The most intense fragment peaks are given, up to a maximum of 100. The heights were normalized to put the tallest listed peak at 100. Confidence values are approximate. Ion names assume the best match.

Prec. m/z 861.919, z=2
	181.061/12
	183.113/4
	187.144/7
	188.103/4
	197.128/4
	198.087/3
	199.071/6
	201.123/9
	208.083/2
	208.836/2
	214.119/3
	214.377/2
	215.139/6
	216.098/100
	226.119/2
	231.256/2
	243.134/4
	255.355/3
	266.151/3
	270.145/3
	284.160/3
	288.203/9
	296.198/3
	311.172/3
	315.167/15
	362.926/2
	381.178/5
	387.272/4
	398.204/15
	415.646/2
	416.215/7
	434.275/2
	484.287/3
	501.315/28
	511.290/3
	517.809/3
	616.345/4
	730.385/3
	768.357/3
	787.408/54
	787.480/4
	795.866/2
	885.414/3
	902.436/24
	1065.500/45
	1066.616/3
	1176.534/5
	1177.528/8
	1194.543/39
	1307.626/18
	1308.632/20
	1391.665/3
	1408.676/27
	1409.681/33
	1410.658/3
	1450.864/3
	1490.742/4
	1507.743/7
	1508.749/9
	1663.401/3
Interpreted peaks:
  183.113 int VT-H2O
  187.144 int TL-CO
  188.103 a2+
  197.128 int TL-H2O
  198.087 b2-H2O+
  199.071 b2-NH3+
  201.123 int VT
  214.119 int NV
  215.139 int TL
  216.098 b2+
  243.134 int LE
  288.203 y2+
  315.167 b3+
  387.272 y3+
  398.204 b4-H2O+
  416.215 b4+
  484.287 y4-NH3+
  501.315 y4+
  511.290 b5-H2O+
  616.345 y5+
  730.385 y6+
  787.408 y7+
  885.414 y8-NH3+
  902.436 y8+
  1065.500 y9+
  1176.534 y10-H2O+
  1194.543 y10+
  1307.626 y11+
  1308.632 y11+ 13C
  1408.676 y12+
  1409.681 y12+ 13C
  1507.743 y13+
  1508.749 y13+ 13C
Candidate peptides:
1. SQVTLEYDGNDNVLR, probability 99%
PTMs: none
Chemical formula: C72H115N21O28
Explained intensity: 85%
Backbone bonds with an ion: 12 of 14
Residues the ladder does not order: S1-Q2, L14-R15

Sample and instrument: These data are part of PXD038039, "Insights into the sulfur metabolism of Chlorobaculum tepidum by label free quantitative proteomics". Sample organism: Chlorobaculum tepidum TLS. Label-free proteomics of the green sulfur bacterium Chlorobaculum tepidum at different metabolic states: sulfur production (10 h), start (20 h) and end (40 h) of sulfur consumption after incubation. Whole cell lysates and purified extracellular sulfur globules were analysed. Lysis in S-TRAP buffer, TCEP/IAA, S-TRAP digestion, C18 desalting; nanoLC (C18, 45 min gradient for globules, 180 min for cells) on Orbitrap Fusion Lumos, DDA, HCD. Experimental condition: material: whole cell lysate; time: 40 hours post incubation. The protein sample was treated with trypsin for digestion. For these spectra the fragmentation method was HCD.